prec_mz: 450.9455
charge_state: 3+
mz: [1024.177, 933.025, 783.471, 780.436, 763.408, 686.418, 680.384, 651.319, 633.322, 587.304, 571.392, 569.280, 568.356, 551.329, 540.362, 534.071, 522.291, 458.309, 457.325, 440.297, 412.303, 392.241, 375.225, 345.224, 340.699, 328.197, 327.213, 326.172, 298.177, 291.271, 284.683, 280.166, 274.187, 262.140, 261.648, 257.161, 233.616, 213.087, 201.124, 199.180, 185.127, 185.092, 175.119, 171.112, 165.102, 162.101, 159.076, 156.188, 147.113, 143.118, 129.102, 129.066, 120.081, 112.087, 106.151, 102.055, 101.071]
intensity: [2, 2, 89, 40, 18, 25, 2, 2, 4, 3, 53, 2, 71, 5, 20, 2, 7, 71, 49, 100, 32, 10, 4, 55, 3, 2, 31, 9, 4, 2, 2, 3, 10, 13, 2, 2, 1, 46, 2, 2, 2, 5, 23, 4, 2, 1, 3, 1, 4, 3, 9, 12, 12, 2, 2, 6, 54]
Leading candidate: RIGIQPDIIAVR (confident)
PTMs: none; Calculated monoisotopic mass: 1349.8143 Da; Matched intensity: 83%; Bond coverage: 9 of 11; Protein: CTP synthase (pyrG, A0A060HNG8); Residues: 210-221; Order taken from the database: R1-G3
Ion assignments:
101.071  immonium Q
112.087  immonium R-NH3
143.118  int IG-CO
171.112  int IG
175.119  y1
185.092  int PD-CO
185.127  int IA
213.087  int PD
257.161  y2-NH3
274.187  y2
284.683  b5^2
326.172  int PDI
327.213  b3
328.197  y3-NH3
345.224  y3
392.241  y7^2
412.303  a4
440.297  b4
458.309  y4
540.362  a5
551.329  b5-NH3
568.356  b5
571.392  y5
686.418  y6
763.408  b7-NH3
780.436  b7
783.471  y7

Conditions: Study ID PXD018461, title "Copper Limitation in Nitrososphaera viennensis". The sample derives from Nitrososphaera viennensis EN76. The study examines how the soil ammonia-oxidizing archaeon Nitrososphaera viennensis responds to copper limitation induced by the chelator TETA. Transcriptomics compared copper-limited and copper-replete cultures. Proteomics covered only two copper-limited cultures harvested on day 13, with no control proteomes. The sample: strain: EN76; material: cells; treatment: copper limitation (TETA chelator); time: 13 days; extract: TRIzol protein extract. Cleavage enzyme: trypsin. The instrument in this experiment was Q Exactive Plus. Peaks come from MaxQuant's processed lists, in which most multiply charged fragments are given as 1+.